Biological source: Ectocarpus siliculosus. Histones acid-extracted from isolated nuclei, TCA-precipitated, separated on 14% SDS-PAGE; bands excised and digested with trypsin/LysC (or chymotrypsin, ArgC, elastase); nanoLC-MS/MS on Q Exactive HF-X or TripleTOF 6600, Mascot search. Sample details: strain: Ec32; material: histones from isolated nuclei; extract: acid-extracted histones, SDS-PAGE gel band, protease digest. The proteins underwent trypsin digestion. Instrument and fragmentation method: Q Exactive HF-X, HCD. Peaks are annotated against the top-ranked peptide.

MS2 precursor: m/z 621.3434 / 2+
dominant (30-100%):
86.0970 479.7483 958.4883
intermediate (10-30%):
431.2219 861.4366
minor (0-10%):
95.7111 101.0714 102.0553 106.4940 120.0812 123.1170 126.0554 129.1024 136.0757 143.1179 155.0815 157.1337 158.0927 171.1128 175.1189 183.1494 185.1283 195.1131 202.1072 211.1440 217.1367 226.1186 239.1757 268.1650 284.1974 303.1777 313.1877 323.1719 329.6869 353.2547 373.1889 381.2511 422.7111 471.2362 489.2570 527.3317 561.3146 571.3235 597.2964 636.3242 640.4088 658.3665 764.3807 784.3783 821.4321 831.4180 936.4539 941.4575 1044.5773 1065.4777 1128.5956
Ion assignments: 479.7483 is y7^2, 86.0970 is imm L/I, 958.4883 is y7, 861.4366 is y6, 431.2219 is y6^2, 171.1128 is b2, 175.1189 is y1, 636.3242 is y4, 764.3807 is y5, 226.1186 is int(PQ), 120.0812 is imm F, 183.1494 is int(LP-CO), 284.1974 is b3, 268.1650 is int(GLP), 489.2570 is y3, 101.0714 is imm Q, 373.1889 is int(PQF), 323.1719 is int(PPQ), 211.1440 is int(LP), 195.1131 is int(PP), 422.7111 is y6-NH3^2, 1128.5956 is y9, 143.1179 is a2, 471.2362 is y7-NH3^2, 303.1777 is y2, 941.4575 is y7-NH3, 381.2511 is b4, 784.3783 is int(PPQFWQ), 158.0927 is y1-NH3, 353.2547 is a4
Best candidate: LGLPPQFWQR
Estimated probability: 99%
Molecular formula: C60H88N16O13
Mass error: +0.5 ppm
Explained intensity: 84%
Bonds covered: 9 of 9
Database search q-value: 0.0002
Protein's organism: Ectocarpus siliculosus
Precursor neutral mass: 1240.672 Da
Likely also present: ALQMLLKEDYPTVWR (3+, m/z 621.67): 185.1283 is b2, 313.1877 is b3, 561.3146 is y4, 658.3665 is y5, 821.4321 is y6, 936.4539 is y7